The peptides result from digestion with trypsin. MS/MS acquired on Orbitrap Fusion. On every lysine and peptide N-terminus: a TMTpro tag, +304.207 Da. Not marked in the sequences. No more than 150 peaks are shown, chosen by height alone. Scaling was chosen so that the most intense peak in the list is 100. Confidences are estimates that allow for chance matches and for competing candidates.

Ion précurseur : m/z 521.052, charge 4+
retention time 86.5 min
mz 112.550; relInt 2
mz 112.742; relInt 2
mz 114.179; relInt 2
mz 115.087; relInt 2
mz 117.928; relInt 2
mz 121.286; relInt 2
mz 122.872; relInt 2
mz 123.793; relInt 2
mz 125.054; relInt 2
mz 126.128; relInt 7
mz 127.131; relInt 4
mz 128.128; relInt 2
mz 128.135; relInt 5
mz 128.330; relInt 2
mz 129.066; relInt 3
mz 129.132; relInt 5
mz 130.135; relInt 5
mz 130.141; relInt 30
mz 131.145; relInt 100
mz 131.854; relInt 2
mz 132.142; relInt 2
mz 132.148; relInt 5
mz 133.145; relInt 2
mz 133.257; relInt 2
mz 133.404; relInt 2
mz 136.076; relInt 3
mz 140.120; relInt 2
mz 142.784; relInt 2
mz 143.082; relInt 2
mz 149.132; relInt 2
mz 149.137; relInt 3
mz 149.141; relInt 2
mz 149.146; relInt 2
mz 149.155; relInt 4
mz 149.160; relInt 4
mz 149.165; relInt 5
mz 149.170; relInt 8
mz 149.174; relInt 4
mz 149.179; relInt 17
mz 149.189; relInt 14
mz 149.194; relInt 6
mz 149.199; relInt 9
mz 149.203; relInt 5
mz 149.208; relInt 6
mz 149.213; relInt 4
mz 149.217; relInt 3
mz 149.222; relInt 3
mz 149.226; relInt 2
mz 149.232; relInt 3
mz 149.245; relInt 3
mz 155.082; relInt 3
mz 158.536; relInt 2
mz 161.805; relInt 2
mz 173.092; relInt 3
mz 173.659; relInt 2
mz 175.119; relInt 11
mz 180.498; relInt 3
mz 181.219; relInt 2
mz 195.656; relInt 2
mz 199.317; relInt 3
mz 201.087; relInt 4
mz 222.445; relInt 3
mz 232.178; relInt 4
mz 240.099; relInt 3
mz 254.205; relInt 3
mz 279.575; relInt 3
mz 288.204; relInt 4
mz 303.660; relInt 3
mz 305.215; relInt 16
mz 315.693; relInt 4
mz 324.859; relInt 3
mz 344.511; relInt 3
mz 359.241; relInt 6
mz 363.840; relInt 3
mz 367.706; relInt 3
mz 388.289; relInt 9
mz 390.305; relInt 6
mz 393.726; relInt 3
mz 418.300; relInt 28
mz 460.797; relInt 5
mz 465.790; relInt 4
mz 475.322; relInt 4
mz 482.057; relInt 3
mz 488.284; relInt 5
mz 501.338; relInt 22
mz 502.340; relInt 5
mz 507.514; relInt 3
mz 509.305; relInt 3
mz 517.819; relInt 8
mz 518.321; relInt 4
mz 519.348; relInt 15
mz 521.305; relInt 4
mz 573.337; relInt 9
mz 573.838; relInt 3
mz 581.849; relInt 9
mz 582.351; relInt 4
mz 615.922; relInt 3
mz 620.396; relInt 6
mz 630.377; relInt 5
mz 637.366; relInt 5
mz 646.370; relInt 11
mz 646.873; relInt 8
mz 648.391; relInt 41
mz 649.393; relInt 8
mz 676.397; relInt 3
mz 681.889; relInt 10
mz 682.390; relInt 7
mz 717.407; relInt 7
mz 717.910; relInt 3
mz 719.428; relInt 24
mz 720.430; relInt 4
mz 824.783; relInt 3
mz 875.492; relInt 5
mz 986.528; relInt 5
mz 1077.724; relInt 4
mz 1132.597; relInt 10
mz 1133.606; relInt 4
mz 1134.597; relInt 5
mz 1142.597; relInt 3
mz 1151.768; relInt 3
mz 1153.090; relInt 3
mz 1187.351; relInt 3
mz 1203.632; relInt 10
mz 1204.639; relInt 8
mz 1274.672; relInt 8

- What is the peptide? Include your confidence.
  #1 LTEAAEQNKEAIR	confident, 99%

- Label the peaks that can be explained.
    131.145 reporter ion
  648.391 b3
  130.141 reporter ion
  418.300 b1
  719.428 b4
  501.338 b2-H2O
  305.215 whole tag
  519.348 b2
  175.119 y1
  646.370 y8 2+
  681.889 y9 2+
  581.849 y7 2+
  573.337 y7-NH3 2+
  646.873 y8 2+ M+1
  517.819 y6 2+
  649.393 b3 M+1
  126.128 reporter ion
  682.390 y9 2+ M+1
  717.407 y10 2+
  359.241 y3
  620.396 a3
  390.305 a1
  132.148 reporter ion
  129.132 reporter ion
  130.135 reporter ion
  502.340 b2-H2O M+1
  128.135 reporter ion
  460.797 y5 2+
  488.284 y4
  637.366 y8-H2O 2+
  630.377 b3-H2O
  201.087 int EA
  518.321 y6 2+ M+1
  127.131 reporter ion
  582.351 y7 2+ M+1
  288.204 y2
  720.430 b4 M+1
  717.910 y10 2+ M+1
  676.397 int NKE
  173.092 int EA-CO
  509.305 y6-NH3 2+
  573.838 y7-NH3 2+ M+1
  132.142 reporter ion
  133.145 reporter ion
  128.128 reporter ion
  115.087 int AA-CO
  143.082 int AA

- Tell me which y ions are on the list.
  y1, y2, y3, y4, y5, y6, y7, y8, y9 and y10.

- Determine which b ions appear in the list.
  b1, b2, b3 and b4.

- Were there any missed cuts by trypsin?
  Missed cleavages: 1; C-terminal to K9.